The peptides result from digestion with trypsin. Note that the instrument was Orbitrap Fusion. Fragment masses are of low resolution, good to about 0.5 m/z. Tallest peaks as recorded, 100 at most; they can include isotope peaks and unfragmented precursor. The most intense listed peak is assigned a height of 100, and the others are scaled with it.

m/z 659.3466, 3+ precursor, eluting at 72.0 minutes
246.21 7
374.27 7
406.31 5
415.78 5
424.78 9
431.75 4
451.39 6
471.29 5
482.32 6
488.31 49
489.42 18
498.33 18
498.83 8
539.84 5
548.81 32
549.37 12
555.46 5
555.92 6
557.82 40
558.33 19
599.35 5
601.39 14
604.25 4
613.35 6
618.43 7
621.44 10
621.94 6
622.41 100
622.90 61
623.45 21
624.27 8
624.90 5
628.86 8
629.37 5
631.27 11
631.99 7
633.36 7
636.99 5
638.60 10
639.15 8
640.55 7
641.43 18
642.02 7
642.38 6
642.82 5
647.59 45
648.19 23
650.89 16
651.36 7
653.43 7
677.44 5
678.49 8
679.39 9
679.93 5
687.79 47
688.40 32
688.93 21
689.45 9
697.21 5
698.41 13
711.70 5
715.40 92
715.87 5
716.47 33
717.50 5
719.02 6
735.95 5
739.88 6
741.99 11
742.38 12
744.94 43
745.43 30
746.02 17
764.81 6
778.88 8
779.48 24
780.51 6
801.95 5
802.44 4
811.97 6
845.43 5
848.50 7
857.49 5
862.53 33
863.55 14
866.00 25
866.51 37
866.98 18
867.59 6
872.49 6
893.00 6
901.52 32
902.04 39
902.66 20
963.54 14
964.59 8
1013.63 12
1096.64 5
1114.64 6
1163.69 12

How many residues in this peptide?
The peptide has 16 residues.

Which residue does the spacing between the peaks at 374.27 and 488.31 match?
Gap 114.04: asparagine (N), residue mass 114.04.

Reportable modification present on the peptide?
Yes, modified as follows: a TMTpro tag on the N-terminus.

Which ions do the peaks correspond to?
mz,ion
246.21,y2
374.27,y3
488.31,y4
601.39,y5
715.40,y7
862.53,y8
431.75,y8(2+)
963.54,y9
482.32,y9(2+)
555.92,y10(2+)
599.35,y11(2+)
742.38,y14(2+)
406.31,b1
621.44,b3
779.48,b5
866.51,b6
1013.63,b7
1114.64,b8
557.82,b8(2+)
631.27,b9(2+)
688.40,b11(2+)
744.94,b12(2+)
801.95,b13(2+)
866.00,b14(2+)
901.52,b15(2+)
471.29,y4-NH3
698.41,y7-NH3
848.50,b6-H2O
1096.64,b8-H2O
548.81,b8-H2O(2+)
622.41,b9-H2O(2+)
650.89,b10-H2O(2+)
679.39,b11-H2O(2+)
678.49,y13(2+) or b4
489.42,y4+i
780.51,b5+i
863.55,y8+i
964.59,y9+i

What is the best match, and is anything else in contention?
1. [TMTpro]-TSQGTSFTFGGLNQAR (prob. 0.99)